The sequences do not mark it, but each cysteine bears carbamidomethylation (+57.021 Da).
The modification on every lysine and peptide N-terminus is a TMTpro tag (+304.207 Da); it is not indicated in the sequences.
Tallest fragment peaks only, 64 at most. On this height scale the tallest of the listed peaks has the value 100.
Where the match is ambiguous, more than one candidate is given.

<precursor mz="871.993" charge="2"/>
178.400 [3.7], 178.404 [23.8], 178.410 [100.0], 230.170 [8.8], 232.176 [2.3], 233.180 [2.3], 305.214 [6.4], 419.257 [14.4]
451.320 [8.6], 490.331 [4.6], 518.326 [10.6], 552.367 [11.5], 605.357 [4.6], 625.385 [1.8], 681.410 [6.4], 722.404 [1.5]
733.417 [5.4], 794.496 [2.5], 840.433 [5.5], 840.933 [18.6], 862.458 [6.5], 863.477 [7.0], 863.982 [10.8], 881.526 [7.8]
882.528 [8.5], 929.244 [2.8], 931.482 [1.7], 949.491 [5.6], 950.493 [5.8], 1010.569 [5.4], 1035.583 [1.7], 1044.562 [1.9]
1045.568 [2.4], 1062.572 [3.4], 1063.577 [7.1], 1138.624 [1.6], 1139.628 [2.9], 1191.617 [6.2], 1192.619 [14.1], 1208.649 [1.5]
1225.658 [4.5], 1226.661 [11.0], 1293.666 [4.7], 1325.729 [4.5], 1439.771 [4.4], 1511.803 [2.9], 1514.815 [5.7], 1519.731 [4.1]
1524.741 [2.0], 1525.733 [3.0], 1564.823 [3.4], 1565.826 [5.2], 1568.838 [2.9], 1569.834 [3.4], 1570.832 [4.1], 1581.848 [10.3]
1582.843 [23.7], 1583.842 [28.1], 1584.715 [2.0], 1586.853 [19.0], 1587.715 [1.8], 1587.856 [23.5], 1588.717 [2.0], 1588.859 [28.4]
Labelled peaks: 451.320 (y1), 552.367 (y2), 681.410 (y3), 794.496 (y4), 881.526 (y5), 1010.569 (y6), 1138.624 (y7), 1225.658 (y8), 419.257 (b1), 518.326 (b2), 605.357 (b3), 733.417 (b4), 862.458 (b5), 949.491 (b6), 1062.572 (b7), 1191.617 (b8), 931.482 (b6-H2O), 1044.562 (b7-H2O), 490.331 (a2), 863.477 (parent-NH3 2+), 305.214 (tag ion), 863.982 (parent-NH3 2+ iso1), 882.528 (y5 iso1), 950.493 (b6 iso1), 1045.568 (b7-H2O iso1)
Ranking:
1. NVSQESLETK [firm]
Modifications: only the fixed ones
Formula: C62[13C]14H129N15[15N]4O26
Calculated mass: 1741.9707 Da
Intensity explained: 28%
Bond coverage: 9 of 9
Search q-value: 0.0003
Protein match: Telomere-associated protein RIF1 (RIF1, Q5UIP0)
Location: 1871-1880
Measured neutral mass: 1741.971 Da

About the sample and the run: Source organism: Homo sapiens. Sample details: strain: HCT116; material: cell lysate; extract: soluble fraction after 48-58 °C heat gradient; multiplexed treatments: water control, O-acetyl-ADP-ribose, ADP-ribose, nicotinamide, NAD, AMP (1 mM each). The digest was prepared with trypsin. Measured on Orbitrap Fusion Lumos (HCD).